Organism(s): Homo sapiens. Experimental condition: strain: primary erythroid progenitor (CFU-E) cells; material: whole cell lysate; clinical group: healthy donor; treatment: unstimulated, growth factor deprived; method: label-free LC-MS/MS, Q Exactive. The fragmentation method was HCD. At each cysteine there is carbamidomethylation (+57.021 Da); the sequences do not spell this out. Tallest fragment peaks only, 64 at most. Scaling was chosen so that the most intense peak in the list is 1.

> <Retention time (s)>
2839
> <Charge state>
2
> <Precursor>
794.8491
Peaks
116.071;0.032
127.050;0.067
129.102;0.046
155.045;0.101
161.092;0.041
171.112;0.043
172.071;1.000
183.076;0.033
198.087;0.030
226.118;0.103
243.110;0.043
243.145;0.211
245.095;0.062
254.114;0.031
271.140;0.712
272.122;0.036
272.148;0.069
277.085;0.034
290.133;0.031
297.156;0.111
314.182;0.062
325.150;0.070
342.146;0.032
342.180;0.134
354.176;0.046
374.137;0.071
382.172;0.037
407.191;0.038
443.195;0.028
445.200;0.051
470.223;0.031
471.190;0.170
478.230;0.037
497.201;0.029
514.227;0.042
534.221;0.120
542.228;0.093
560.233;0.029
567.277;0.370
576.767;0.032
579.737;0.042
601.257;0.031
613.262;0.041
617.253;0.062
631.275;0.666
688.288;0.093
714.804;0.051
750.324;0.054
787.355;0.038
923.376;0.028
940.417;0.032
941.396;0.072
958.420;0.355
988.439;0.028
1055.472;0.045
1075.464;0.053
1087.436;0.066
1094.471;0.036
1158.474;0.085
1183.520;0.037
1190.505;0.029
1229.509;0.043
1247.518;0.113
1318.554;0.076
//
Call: GNVAGDSKNDPPM[Oxidation]EAA (near certain)
PTMs: oxidation on M13
Chemical formula: C63H101N19O27S
Calculated monoisotopic mass: 1587.6835 Da
Precursor error: +0.1 ppm
Cleavages seen: 12 of 15
Order not fixed by the main ion series: G1-N2, K8-D10
Marked peaks: 172.07: b2, 271.14: b3, 631.28: y6, 567.28: y6-64, 958.42: b10, 243.15: a3, 471.19: internal PPM[Oxidation]E, 342.18: b4, 534.22: y5, 1247.52: y12, 155.05: b2-17, 542.23: internal PPM[Oxidation]EA, 1318.55: y13, 941.40: b10-17, 374.14: internal PM[Oxidation]E, 325.15: b4-17, 314.18: a4, 245.10: internal PM[Oxidation], 750.32: b15(2+), 1075.46: y10, 714.80: b14(2+), 445.20: internal DSKN, 1055.47: b11, 171.11: internal VA, 1229.51: y12-18, 514.23: b6, 161.09: y2, 613.26: y6-18, 382.17: b5-17, 1183.52: y12-64, 272.12: y3-18, 277.09: internal M[Oxidation]E, 576.77: b12(2+), 342.15: internal PPM[Oxidation], 940.42: b10-18, 290.13: y3, 254.11: b3-17, 470.22: y5-64, 601.26: b7, 497.20: b6-17, 1190.51: y11, 988.44: y9